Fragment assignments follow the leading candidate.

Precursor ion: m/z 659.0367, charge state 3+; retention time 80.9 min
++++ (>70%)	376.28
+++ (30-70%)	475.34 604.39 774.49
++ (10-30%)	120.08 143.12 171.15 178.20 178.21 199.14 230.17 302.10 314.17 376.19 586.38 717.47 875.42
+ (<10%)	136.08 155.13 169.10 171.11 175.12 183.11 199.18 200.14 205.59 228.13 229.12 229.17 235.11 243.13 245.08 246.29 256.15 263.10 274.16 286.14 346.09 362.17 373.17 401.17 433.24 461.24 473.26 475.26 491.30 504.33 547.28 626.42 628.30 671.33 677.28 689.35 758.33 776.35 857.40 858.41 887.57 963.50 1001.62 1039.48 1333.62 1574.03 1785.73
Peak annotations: 120.08 = immonium F, 143.12 = int IG-CO, 171.11 = int IG, 171.15 = a2+, 199.14 = b2+, 200.14 = int NI-CO, 228.13 = int NI, 229.12 = int ID, 230.17 = whole tag, 235.11 = int DF-CO, 243.13 = int LE, 245.08 = int DE, 263.10 = int DF, 286.14 = int EGV, 302.10 = int DEG, 314.17 = b3+, 362.17 = int VDF, 376.19 = int DFI, 376.28 = y1+, 401.17 = int DEGV, 433.24 = a4+, 461.24 = b4+, 475.26 = int VDFI, 475.34 = y2+, 586.38 = y3-H2O+, 604.39 = y3+, 671.33 = b6-H2O+, 689.35 = b6+, 717.47 = y4+, 774.49 = y5+, 857.40 = b8-H2O+, 858.41 = b8-H2O+ isotope, 875.42 = b8+, 887.57 = y6+, 1001.62 = y7+
Possible sequences:
1. VVDFIDEGVNIGLEVK(+229.16) (near certain)
Mods: a TMT 6/10/11-plex tag on K16; Elemental formula: C87[13C]4H148N19[15N]O28; Monoisotopic mass: 1974.0876 Da; Precursor mass error: +0.3 ppm; Share of listed intensity explained: 78%; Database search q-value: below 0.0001; Protein match: Serine hydroxymethyltransferase, mitochondrial (Shmt2, Q9CZN7); Protein positions: 444-459; Taxon: Mus musculus; Neutral mass: 1974.088 Da; Order taken from the database: I5-D6, E7-G8

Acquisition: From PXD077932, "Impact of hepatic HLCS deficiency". Organism: Mus musculus. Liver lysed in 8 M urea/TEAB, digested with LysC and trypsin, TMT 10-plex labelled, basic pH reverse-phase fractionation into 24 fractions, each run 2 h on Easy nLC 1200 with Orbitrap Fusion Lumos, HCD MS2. The sample: run type: fraction series; material: liver; genotype: Hlcs floxed; time: 24 h fasted; tmt mix: eGFP-injected control and iCre-injected Hlcs liver knockout; fraction: 14. The digest was prepared with trypsin. Run on Orbitrap Fusion Lumos, fragmented with HCD.